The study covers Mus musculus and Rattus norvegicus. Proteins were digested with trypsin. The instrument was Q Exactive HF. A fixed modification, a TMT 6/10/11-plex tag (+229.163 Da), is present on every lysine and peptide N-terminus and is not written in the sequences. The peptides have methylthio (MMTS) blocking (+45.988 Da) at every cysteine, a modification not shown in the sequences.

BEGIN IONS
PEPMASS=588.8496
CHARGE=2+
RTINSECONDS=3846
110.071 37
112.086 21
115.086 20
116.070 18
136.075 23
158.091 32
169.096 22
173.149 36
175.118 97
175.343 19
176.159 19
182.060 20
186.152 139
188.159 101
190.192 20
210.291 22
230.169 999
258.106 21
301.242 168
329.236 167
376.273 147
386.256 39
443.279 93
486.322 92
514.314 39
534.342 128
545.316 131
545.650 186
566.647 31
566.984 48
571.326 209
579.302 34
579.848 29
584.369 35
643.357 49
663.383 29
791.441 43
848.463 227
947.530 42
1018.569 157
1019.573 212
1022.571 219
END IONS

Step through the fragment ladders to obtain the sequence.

Neutral precursor mass: 1175.685 Da, from m/z 588.8496 at charge 2+.

Start at 19.018 (water plus a proton) and follow the y series from the C-terminus:
y1 376.273: +357.255 = K(+229.16)
y3 534.342: +158.069 = a gap consistent with A + S, or G + T
y4 663.383: +129.041 = E
y? 791.441: +128.058 = a gap consistent with Q, or A + G
y? 848.463: +57.022 = G
The last y ion falls 328.23 short of MH+, which corresponds to V with the terminal +229.16

The b series is read from the N-terminus and starts from a proton (1.007):
b1 329.236: +328.229 = V with the terminal +229.16
b2 386.256: +57.020 = G
b3 443.279: +57.023 = G
b4 514.314: +71.035 = A
b5 643.357: +129.043 = E
Mass difference, last b ion to MH+ minus H2O: 515.32 = an open gap

Combined: VGGAE[158.069 Da]K. These steps give only the mass of each gap.

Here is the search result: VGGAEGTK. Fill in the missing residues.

Gap 158.069 -> GT (158.069)
Total: 1175.692 Da calculated, 1175.685 Da from the precursor.

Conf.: confident, 99%
Identified fragments: y1 +K = 376.273, y3 +GT = 534.342, y4 +E = 663.383, y6 +GA = 791.441, y7 +G = 848.463, b1 +V = 329.236, b2 +G = 386.256, b3 +G = 443.279, b4 +A = 514.314, b5 +E = 643.357, a1 = 301.242, a4 = 486.322, precursor-H2O(2+) = 579.848, int. GAE = 258.106, cleaved tag = 230.169